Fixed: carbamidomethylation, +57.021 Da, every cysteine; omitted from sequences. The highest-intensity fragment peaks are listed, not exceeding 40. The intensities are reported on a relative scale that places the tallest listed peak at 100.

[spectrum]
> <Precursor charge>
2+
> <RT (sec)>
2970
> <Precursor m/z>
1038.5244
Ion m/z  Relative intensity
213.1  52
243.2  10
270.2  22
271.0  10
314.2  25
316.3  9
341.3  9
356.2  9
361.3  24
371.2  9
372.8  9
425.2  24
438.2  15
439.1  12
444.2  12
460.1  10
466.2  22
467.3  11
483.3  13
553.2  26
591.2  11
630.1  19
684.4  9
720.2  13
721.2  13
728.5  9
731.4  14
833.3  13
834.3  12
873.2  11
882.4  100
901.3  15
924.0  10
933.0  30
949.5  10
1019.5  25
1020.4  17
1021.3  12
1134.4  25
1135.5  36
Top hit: IVTPDGPVYDADIEMVSVR
Estimated confidence: 0.99
Molecular formula: C91H146N22O31S; Calculated monoisotopic mass: 2075.0245 Da; Cleavages seen: 9 of 18; Protein match: ATP synthase epsilon chain (atpC, P37812); Protein positions: 8-26; Organism: Bacillus subtilis; Precursor neutral mass: 2075.034 Da; Cleavage: one end was not made by the enzyme; Order taken from the database: I1-V2, P4-Y9, A11-D12, S17-R19
Fragment matches: 361.3 [y3] | 460.1 [y4] | 591.2 [y5] | 720.2 [y6] | 833.3 [y7] | 1019.5 [y9] | 1134.4 [y10] | 213.1 [b2] | 314.2 [b3] | 1020.4 [y9 isotope]

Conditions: Taxonomy: Bacillus subtilis subsp. subtilis NCIB 3610 = ATCC 6051 = DSM 10. Sample details: strain: NCIB 3610; material: pellicle biofilm cells; time: 32 h. For digestion, trypsin was used. For these spectra the fragmentation method was HCD. MS2 resolution: low (0.5 m/z tolerance).